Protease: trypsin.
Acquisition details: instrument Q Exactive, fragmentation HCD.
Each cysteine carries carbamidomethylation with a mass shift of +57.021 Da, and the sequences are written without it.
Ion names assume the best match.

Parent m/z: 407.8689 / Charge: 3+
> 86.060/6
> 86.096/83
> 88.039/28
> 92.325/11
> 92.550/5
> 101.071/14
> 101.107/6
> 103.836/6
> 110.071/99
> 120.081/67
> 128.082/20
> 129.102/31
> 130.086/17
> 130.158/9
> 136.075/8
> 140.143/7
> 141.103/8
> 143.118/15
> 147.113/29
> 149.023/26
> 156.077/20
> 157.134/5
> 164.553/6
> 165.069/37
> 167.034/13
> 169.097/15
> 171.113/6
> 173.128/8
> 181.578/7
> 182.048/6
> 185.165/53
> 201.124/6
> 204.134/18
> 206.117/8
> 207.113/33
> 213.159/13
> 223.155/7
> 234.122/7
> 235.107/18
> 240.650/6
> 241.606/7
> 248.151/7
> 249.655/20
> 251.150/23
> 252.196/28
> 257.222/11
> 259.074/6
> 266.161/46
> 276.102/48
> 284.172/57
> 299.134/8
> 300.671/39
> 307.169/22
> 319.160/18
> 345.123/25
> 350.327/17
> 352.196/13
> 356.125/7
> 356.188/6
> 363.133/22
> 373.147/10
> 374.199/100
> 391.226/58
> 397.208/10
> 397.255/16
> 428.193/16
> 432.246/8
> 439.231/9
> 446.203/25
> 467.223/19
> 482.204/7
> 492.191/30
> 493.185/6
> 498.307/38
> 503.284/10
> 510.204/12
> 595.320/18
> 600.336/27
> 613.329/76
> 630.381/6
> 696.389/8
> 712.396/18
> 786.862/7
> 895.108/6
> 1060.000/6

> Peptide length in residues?
A total of 10 residues.

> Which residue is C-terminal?
Lysine (K)

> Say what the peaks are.
* 147.113 = y1
* 284.172 = y2
* 397.255 = y3
* 498.307 = y4
* 249.655 = y4 2+
* 613.329 = y5
* 307.169 = y5 2+
* 712.396 = y6
* 276.102 = b2
* 363.133 = b3
* 510.204 = b4
* 129.102 = y1-H2O
* 130.086 = y1-NH3
* 266.161 = y2-H2O
* 240.650 = y4-H2O 2+
* 595.320 = y5-H2O
* 259.074 = b2-NH3
* 299.134 = b3-CH4SO
* 345.123 = b3-H2O
* 446.203 = b4-CH4SO
* 492.191 = b4-H2O
* 482.204 = a4
* 207.113 = int(SF-CO)
* 223.155 = int(LH-CO)
* 235.107 = int(SF)
* 251.150 = int(LH)
* 352.196 = int(TLH)
* 467.223 = int(DTLH)
* 86.096 = imm(L/I)
* 88.039 = imm(D)
* 101.071 = imm(Q)
* 101.107 = imm(K)
* 110.071 = imm(H)
* 120.081 = imm(F)

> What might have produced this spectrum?
M(+15.99)QSFVDTLHK (99%)

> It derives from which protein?
Maltase (AT9943_LOCUS18913, A0A7G2FDZ4, Arabidopsis thaliana), residues 791 to 800 (shared; other genes: 1).